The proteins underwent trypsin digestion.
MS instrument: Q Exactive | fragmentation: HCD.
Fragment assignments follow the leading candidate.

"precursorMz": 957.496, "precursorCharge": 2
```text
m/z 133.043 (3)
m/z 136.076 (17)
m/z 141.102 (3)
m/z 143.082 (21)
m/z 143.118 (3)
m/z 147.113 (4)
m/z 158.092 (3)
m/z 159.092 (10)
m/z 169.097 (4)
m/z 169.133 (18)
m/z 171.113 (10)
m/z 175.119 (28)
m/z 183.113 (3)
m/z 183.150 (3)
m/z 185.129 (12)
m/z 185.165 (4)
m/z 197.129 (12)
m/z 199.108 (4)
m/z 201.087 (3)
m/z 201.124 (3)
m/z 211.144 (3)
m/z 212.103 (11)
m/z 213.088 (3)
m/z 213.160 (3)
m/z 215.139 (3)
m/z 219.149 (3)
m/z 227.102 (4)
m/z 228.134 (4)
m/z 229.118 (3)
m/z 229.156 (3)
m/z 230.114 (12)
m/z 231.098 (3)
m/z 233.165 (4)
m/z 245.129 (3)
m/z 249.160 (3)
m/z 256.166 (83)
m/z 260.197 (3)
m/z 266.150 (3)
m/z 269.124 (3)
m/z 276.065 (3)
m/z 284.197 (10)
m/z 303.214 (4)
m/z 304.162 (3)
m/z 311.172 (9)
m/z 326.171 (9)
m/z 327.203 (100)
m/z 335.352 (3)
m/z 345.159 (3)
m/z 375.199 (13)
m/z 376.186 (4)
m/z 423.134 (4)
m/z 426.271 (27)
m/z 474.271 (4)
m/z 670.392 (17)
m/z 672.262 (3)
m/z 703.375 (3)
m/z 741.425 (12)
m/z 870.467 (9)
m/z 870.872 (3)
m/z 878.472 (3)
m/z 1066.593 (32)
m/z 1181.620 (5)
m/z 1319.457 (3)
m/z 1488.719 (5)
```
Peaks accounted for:
- 175.119: y1
- 304.162: y2
- 375.199: y3
- 474.271: y4
- 670.392: y6
- 741.425: y7
- 870.467: y8
- 1066.593: y10
- 1181.620: y11
- 1488.719: y13
- 143.082: b1
- 256.166: b2
- 327.203: b3
- 426.271: b4
- 158.092: y1-17
- 141.102: int(AP-28)
- 143.118: int(AV-28)
- 169.097: int(AP)
- 169.133: int(PV-28)
- 171.113: int(AV)
- 185.129: int(LA)
- 197.129: int(PV)
- 201.087: int(EA)
- 201.124: int(VE-28)
- 213.088: int(DP)
- 229.118: int(VE)
- 276.065: int(C(+57.02)D)
- 284.197: int(LAV)
- 326.171: int(PVE)
- 423.134: int(FC(+57.02)D)
- 133.043: immonium C(cam)
Candidate: (+43.01)-VLAVFC(+57.02)DPVEAPVVAER
ID confidence: fairly confident, 90%
Elemental formula: C85H136N22O26S
Monoisotopic mass: 1912.9717 Da
Cleavages seen: 13 of 16
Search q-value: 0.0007
Observed mass: 1912.977 Da
Order not fixed by the main ion series: F5-C6, P8-V9, P12-V13